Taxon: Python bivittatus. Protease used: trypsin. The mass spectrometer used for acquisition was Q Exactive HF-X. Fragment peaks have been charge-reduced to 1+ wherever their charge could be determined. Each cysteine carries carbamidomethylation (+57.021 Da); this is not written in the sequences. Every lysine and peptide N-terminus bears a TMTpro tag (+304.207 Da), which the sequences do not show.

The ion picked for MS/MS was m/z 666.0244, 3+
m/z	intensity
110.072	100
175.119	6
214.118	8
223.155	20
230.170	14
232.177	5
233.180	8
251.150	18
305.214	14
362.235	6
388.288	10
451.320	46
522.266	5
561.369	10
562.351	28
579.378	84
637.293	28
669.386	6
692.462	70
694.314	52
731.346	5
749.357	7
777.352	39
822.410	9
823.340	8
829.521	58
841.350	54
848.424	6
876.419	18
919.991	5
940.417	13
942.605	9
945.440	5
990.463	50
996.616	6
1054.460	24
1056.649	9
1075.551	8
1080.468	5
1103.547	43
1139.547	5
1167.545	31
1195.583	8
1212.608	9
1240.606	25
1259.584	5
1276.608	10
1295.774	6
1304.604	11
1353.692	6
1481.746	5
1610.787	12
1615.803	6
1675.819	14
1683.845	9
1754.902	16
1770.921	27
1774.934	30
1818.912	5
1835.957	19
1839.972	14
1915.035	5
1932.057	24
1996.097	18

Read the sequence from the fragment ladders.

Charge 3+ and m/z 666.0244 put the neutral mass of the precursor at 1995.051 Da.

y-ion series, C-terminus onward, starting at 19.018 (water plus a proton):
y1 451.320: +432.302 = K(+304.21)
y2 579.378: +128.058 = Q
y3 692.462: +113.084 = L/I
y4 829.521: +137.059 = H
y5 942.605: +113.084 = L/I
y6 1056.649: +114.044 = N
From: last y ion; to: whole peptide (MH+); difference: 939.41 = a stretch that the mass alone does not identify

The b ions, taken from the N-terminus, build up from a proton (1.007):
b1 362.235: +361.228 = G with the terminal +304.21
b2 522.266: +160.031 = C(+57.02)
b3 637.293: +115.027 = possibly D
b4 694.314: +57.021 = G
b5 841.350: +147.036 = M(+15.99)
b6 940.417: +99.067 = V
b7 1054.460: +114.043 = N
b8 1167.545: +113.085 = L/I
b9 1304.604: +137.059 = H
Going from the last b ion to the whole peptide (MH+ minus water): 673.44 = a stretch that the mass alone does not identify

These steps get as far as GC(115.027 Da)GM(ox)VNLHLQK, leaving the gaps open. Mass does not tell L from I, so L stands for either.

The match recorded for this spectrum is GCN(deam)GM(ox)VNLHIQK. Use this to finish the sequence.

115.027: N(deam), 115.027 by calculation
The peptide's calculated mass is 1995.053 Da.

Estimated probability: 0.99
Interpreted peaks: imm. H 110.07, VN internal 214.12, LH-CO internal 223.16, LH internal 251.15, cleaved tag 305.21, b_1 362.24, y_1 451.32, b_2 522.27, y_2-H2O 561.37, y_2-NH3 562.35, y_2 579.38, b_3 637.29, y_3 692.46, b_4 694.31, b_5-CH4SO 777.35, b_5-H2O 823.34, y_4 829.52, b_5 841.35, b_6-CH4SO 876.42, b_6 940.42, y_5 942.61, b_7-CH4SO 990.46, b_7 1054.46, y_6 1056.65, b_8-CH4SO 1103.55, a_8 1139.55, b_8 1167.55, b_9-CH4SO 1240.61, a_9 1276.61, y_9-CH4SO 1295.77, b_9 1304.60, b_10-CH4SO 1353.69, b_11-CH4SO 1481.75